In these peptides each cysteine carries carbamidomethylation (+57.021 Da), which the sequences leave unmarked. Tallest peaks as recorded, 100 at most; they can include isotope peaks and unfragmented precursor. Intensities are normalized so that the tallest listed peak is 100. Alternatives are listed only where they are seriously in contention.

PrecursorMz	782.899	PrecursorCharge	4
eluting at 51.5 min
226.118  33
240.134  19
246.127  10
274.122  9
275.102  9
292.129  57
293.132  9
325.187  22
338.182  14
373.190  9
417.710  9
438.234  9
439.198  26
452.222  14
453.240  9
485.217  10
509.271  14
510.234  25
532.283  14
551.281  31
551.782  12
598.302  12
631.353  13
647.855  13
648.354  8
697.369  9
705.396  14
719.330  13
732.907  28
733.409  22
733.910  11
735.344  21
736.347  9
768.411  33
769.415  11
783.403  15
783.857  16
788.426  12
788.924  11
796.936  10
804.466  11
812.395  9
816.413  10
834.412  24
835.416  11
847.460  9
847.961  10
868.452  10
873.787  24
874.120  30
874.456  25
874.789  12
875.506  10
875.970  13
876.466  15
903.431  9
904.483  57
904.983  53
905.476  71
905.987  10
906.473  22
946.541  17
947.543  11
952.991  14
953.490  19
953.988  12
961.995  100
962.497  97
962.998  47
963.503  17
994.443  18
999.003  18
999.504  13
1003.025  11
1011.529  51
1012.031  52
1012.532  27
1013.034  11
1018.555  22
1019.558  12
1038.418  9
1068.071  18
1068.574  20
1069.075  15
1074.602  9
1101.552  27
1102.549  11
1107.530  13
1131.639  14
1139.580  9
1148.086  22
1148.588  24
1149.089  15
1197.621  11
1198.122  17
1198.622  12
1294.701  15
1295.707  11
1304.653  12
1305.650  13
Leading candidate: YQFAPQVCLVDGGTQGLYLIHHVQAASR
Estimated confidence: 99%
Elemental formula: C140H214N40O40S
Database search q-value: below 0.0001
Observed mass: 3127.567 Da
Peak identities: y5 532.283 | y6 631.353 | y7 768.411 | y8 905.476 | y8^2 453.240 | y9 1018.555 | y10 1131.639 | y11 1294.701 | y11^2 647.855 | y13^2 732.907 | y14^2 796.936 | y15^2 847.460 | y16^2 875.970 | y17^2 904.483 | y18^2 961.995 | y19^2 1011.529 | y20^2 1068.071 | y21^2 1148.086 | y22^2 1197.621 | y24^3 873.787 | b2 292.129 | b3 439.198 | b4 510.234 | b6 735.344 | b7 834.412 | b8 994.443 | b9 1107.530 | y14-17^2 788.426 | y18-18^2 952.991 | y18-17^2 953.490 | y19-17^2 1003.025 | y21-17^2 1139.580 | b2-18 274.122 | b2-17 275.102 | internal PQ 226.118 | internal PQV 325.187 | internal VCL 373.190 | internal PQVC 485.217 | internal PQVCL 598.302 | internal PQVCLV 697.369 | b2 isotope 293.132 | y11^2 isotope 648.354 | y13^2 isotope 733.409 | y13^2 2nd isotope 733.910 | b6 isotope 736.347 | y7 isotope 769.415 | y14-17^2 isotope 788.924 | b7 isotope 835.416 | y15^2 isotope 847.961 | y24^3 isotope 874.120 | y24^3 2nd isotope 874.456 | y24^3 3rd isotope 874.789 | y16^2 isotope 876.466 | y17^2 isotope 904.983 | y8 isotope 906.473 | y18-17^2 isotope 953.988 | y18^2 isotope 962.497 | y18^2 2nd isotope 962.998 | y18^2 3rd isotope 963.503 | y19^2 isotope 1012.031 | y19^2 2nd isotope 1012.532 | y19^2 3rd isotope 1013.034 | y9 isotope 1019.558 | y20^2 isotope 1068.574 | y20^2 2nd isotope 1069.075 | y21^2 isotope 1148.588 | y21^2 2nd isotope 1149.089 | y22^2 isotope 1198.122 | y22^2 2nd isotope 1198.622 | y11 isotope 1295.707

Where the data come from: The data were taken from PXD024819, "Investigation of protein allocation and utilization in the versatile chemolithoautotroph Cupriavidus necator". The analysed material came from Cupriavidus necator H16. The study asks how the chemolithoautotroph Cupriavidus necator H16 allocates its proteome across growth conditions. Cells were grown in chemostats limited by fructose, formate, succinate or ammonium, with the dilution (growth) rate raised stepwise from 0.05 to 0.25 per hour. Steady-state proteomes were quantified label-free and used to constrain a resource balance analysis model. The sample: strain: H16 (DSM 428); genome: GCA_000009285.2; material: whole cells; setting: chemostat steady state; medium: minimal medium, ammonium limitation (fructose carbon source); dilution rate: 0.20 per hour. The peptides come from proteins digested with trypsin. The measurements used Q Exactive HF as the mass spectrometer and HCD for fragmentation.